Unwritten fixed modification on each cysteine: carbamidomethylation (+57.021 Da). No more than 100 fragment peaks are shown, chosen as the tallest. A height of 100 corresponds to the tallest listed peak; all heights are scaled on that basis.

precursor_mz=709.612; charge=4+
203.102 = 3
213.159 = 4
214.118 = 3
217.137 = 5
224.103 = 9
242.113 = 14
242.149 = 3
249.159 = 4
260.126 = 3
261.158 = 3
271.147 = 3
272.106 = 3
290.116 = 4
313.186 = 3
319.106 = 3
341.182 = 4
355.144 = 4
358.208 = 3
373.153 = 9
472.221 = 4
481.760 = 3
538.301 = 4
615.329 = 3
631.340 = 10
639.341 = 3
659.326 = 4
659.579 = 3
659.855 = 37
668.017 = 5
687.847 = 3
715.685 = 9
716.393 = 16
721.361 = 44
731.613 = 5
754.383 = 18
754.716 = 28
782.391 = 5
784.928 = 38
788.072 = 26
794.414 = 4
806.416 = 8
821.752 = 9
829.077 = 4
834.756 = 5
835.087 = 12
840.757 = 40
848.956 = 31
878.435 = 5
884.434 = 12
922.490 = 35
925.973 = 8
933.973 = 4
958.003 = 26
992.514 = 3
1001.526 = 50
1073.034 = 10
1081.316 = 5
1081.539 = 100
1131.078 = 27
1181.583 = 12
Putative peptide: ALMGTTVCSAFQHLGWIRPGLGYGSR (0.99)
PTMs: only the fixed ones; Molecular formula: C126H195N37O34S2; Monoisotopic mass: 2834.4109 Da; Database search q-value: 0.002; Precursor neutral mass: 2834.419 Da; Order not shown by the fragments: A1-L2, P19-R26
Labelled peaks:
203.102  internal TT
242.113  internal GTT-H2O
260.126  internal GTT
272.106  internal MGT-H2O
290.116  internal MGT
319.106  internal CSA
481.760  y9++
538.301  y10++
615.329  y16+++
631.340  y11++
659.855  y12++
668.017  y18+++
716.393  y13++
721.361  y19+++
754.383  y20+++
754.716  y20+++ 13C
784.928  y14++
788.072  y21+++
806.416  y8
821.752  y22+++
840.757  y23+++
848.956  y15++
884.434  y24+++
922.490  y16++
958.003  y17++
992.514  y18-H2O++
1001.526  y18++
1073.034  y19-NH3++
1081.539  y19++
1131.078  y20++
1181.583  y21++

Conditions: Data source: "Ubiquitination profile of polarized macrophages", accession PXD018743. Sample species: Mus musculus. Protease for the digest: trypsin. Instrument: Q Exactive, HCD.